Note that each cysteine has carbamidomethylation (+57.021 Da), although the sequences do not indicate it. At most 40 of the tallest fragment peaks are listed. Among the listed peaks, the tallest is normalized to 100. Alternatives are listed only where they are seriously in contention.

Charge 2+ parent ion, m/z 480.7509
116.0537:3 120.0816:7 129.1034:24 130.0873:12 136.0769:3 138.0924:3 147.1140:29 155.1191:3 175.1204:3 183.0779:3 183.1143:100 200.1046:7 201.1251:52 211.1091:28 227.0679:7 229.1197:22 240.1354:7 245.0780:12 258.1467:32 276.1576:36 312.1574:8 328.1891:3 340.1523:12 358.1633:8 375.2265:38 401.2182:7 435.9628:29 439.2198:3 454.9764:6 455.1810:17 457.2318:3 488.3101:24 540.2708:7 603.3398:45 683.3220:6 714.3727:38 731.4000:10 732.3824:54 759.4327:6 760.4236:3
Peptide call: EVQ[Deamidated]DIVEK (0.99)
Modified residues: deamidation on Q3 | Molecular formula: C41H69N9O17 | Monoisotopic mass: 959.4811 Da | Explained intensity: 68% | Bond coverage: 6 of 7 | From protein: Rab5 GDP/GTP exchange factor (RABGEF1, Q9UJ41) | Protein positions: 448-455
Peak identities: 147.1140 y1, 276.1576 y2, 375.2265 y3, 488.3101 y4, 603.3398 y5, 732.3824 y6, 229.1197 b2, 358.1633 b3, 129.1034 y1-H2O, 130.0873 y1-NH3, 258.1467 y2-H2O, 714.3727 y6-H2O, 211.1091 b2-H2O, 340.1523 b3-H2O, 455.1810 b4-H2O, 201.1251 a2, 245.0780 internal Q[Deamidated]D, 328.1891 internal DIV, 457.2318 internal VQ[Deamidated]DI

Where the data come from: Material from Homo sapiens was analysed. The protease here was trypsin. Spectra were acquired by HCD fragmentation.